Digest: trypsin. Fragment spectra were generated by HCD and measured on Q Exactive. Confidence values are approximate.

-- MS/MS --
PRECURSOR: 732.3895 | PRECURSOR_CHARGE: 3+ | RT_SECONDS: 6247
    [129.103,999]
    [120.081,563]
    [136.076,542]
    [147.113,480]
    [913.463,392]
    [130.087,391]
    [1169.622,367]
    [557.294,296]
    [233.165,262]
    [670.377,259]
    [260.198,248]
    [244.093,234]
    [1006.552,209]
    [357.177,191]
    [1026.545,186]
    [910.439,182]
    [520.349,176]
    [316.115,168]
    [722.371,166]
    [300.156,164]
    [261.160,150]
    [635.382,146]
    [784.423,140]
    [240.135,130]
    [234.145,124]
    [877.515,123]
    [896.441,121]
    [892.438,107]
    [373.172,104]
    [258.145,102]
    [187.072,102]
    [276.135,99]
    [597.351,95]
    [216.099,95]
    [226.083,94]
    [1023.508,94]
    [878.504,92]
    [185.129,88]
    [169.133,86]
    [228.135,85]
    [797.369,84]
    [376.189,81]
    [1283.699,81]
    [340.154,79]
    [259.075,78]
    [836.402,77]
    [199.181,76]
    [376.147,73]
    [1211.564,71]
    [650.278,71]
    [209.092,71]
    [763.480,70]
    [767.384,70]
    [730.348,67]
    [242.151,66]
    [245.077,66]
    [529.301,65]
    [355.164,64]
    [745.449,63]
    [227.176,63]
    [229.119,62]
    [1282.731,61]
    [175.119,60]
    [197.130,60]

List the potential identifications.
- KEDALLNEIYENKDFLIK: confident

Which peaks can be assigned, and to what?
120.08 = imm. F; 129.10 = y1-18; 130.09 = y1-17; 136.08 = imm. Y; 147.11 = y1; 185.13 = AL internal; 187.07 = DA internal; 199.18 = LL-28 internal; 216.10 = NE-28 internal; 226.08 = NE-18 internal; 227.18 = LL internal; 228.14 = LN internal; 233.17 = FL-28 internal; 240.14 = b2-18; 244.09 = NE internal; 245.08 = ED internal; 258.15 = b2; 260.20 = y2; 261.16 = FL internal; 300.16 = DAL internal; 316.12 = EDA internal; 355.16 = b3-18; 357.18 = LNE internal; 373.17 = b3; 376.19 = DFL internal; 520.35 = y4; 529.30 = a5; 557.29 = b5; 635.38 = y5; 670.38 = b6; 784.42 = b7; 877.52 = y7; 896.44 = b8-17; 913.46 = b8; 1006.55 = y8; 1026.55 = b9; 1169.62 = y9

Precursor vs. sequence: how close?
The expected m/z is 732.3913, making the error -2.5 ppm.

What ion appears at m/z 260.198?
The peak at m/z 260.198 is the ion y2, which here means the last 2 residues (IK), charge 1+.